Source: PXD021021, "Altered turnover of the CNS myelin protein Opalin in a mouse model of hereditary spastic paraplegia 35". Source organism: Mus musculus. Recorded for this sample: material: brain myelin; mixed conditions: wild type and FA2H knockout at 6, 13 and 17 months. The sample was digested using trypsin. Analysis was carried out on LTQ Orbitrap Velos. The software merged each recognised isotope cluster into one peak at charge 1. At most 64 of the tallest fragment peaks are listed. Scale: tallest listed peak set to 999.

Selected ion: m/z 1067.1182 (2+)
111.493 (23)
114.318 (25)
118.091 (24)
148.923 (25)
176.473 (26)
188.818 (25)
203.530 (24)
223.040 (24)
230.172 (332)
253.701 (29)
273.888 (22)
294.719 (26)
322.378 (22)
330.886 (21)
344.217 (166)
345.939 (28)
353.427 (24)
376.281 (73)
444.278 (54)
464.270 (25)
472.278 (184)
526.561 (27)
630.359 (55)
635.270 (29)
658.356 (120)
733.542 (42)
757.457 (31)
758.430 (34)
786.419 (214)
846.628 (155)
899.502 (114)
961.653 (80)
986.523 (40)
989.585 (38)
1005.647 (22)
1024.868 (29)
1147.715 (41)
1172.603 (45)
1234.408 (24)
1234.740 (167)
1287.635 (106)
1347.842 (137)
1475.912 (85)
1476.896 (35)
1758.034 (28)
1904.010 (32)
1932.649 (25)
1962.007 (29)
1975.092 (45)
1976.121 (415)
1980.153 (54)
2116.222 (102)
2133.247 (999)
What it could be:
1. [+229.1629]-NQWQLSADDLK[+229.1629]K[+229.1629] | confident, 99%
Elemental formula: C87[13C]12H160N21[15N]3O27
Monoisotopic mass: 2132.2198 Da
Explained intensity: 70%
Species: Mus musculus
Neutral mass: 2132.222 Da
Order taken from the database: A7-D8
Marked peaks: 2133.247 precursor; 230.172 tag ion; 786.419 b4; 472.278 b2; 1234.740 y7; 344.217 b1; 846.628 y3; 1347.842 y8; 658.356 b3; 899.502 b5; 1287.635 b9; 1475.912 y9; 961.653 y4; 376.281 y1; 630.359 a3; 444.278 a2; 1172.603 b8; 733.542 y2; 1147.715 y6; 986.523 b6